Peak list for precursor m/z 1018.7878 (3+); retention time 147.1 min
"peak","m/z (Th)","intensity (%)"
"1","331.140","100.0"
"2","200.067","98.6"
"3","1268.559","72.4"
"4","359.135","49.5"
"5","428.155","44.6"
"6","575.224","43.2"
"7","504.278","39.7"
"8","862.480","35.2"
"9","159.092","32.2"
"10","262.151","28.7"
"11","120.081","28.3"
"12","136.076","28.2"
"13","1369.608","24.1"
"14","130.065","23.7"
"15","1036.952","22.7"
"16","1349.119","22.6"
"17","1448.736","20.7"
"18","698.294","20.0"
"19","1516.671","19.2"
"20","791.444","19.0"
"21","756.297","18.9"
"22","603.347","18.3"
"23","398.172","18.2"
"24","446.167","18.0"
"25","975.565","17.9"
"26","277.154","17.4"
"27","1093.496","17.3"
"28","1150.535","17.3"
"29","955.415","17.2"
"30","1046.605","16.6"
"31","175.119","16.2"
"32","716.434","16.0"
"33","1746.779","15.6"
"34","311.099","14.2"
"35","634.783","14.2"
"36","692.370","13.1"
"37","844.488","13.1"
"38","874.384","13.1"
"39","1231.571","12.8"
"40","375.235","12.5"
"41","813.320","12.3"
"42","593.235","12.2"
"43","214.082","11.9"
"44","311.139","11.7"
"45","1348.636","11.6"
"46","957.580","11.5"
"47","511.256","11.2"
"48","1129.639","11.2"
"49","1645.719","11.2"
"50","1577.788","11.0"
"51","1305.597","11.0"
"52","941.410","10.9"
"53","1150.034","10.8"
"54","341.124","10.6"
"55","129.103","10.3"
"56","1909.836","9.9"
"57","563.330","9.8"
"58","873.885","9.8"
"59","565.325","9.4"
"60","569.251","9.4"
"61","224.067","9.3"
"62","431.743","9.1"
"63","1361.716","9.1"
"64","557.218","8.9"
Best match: (+57.02)-DWSFYLLYYTEFTPTEKDEYAC(+57.02)R
Estimated confidence: moderate, 70%
Measured neutral mass: 3053.342 Da
Fragment annotation: 331.140 is a2, 1268.559 is y10, 359.135 is b2, 428.155 is b3-H2O, 575.224 is b4-H2O, 159.092 is W immonium, 120.081 is F immonium, 136.076 is Y immonium, 1369.608 is y11, 1036.952 is y16++, 698.294 is y5, 1516.671 is y12, 756.297 is b5, 398.172 is internal SFY, 446.167 is b3, 277.154 is internal YL, 1093.496 is y17++, 1150.535 is y18++ isotope, 955.415 is y15++, 175.119 is y1, 1746.779 is y14, 634.783 is y10++, 874.384 is y14++ isotope, 1231.571 is y19++, 813.320 is y6, 593.235 is b4, 311.139 is internal FY, 511.256 is internal SFYL, 1645.719 is y13, 941.410 is y7, 1150.034 is y18++, 341.124 is b2-H2O, 1909.836 is y15, 873.885 is y14++, 569.251 is y4

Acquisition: Species: Homo sapiens. The study asks which proteins glioblastoma cells secrete under hypoxia in a PERK-dependent way. Conditioned serum-free media from LN308 cells were collected after 72 h under hypoxia or normoxia, with or without the PERK inhibitor GSK2606414, and analysed by label-free shotgun proteomics. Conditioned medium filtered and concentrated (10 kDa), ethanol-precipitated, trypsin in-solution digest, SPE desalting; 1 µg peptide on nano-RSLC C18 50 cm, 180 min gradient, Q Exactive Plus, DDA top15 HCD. The sample: strain: LN308 glioblastoma cell line; material: conditioned medium (secretome); medium: serum-free DMEM; extract: ethanol-precipitated proteins, tryptic digest. Digestion was done with trypsin. Ion dissociation was performed by HCD.